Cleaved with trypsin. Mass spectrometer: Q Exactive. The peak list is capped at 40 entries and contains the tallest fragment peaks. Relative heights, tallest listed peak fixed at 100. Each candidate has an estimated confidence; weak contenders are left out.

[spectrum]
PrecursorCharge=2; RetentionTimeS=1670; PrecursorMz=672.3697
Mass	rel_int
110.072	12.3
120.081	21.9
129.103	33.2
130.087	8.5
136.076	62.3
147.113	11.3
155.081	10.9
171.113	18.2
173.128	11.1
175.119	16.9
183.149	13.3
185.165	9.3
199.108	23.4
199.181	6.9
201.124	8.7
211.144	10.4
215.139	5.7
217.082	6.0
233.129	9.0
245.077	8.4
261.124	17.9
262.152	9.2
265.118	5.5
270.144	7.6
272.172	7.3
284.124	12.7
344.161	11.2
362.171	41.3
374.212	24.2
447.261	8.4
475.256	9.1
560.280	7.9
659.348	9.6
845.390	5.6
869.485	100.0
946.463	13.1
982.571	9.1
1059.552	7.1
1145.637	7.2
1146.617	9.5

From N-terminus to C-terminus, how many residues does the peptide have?
A total of 13 residues.

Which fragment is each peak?
* 175.119 = y1
* 374.212 = y4
* 560.280 = y6
* 659.348 = y7
* 869.485 = y9
* 982.571 = y10
* 1145.637 = y11
* 199.108 = b2
* 362.171 = b3
* 475.256 = b4
* 344.161 = b3-H2O
* 171.113 = a2
* 447.261 = a4
* 183.149 = internal LP-CO
* 211.144 = internal LP
* 233.129 = internal PY-CO
* 261.124 = internal PY
* 136.076 = immonium Y

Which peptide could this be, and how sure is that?
TPYLPLVADAAGR
Estimated probability: 0.99

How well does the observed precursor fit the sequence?
From the calculated m/z, 672.3695, an error of +0.3 ppm follows.

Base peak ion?
The ion observed at m/z 869.485 is y9. It represents the last 9 residues (PLVADAAGR), charge 1+.

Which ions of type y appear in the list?
y1, y4, y6, y7, y9, y10 and y11.

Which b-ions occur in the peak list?
b2, b3 and b4.